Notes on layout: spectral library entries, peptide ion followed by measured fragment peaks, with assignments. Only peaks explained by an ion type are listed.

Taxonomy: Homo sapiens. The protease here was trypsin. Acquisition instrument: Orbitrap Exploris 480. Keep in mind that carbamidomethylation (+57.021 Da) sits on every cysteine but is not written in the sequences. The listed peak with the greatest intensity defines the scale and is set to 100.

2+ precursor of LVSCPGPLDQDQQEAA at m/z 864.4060
101.07 42 imm Q
102.06 32 imm E
161.09 38 y2
185.17 48 a2
213.16 82 b2
272.13 25 y3-18
300.19 41 b3
329.15 21 int(QEA)
432.23 29 a4
442.21 73 b4-18
460.22 84 b4
480.25 47 int(PGPLD)
614.30 56 b6
806.42 20 b8-18
824.44 80 b8
939.46 40 b9
1067.51 32 b10
1114.52 27 y10
1182.56 43 b11
1268.58 100 y12
1310.62 59 b12
1438.68 25 b13
Chance of being right: 99%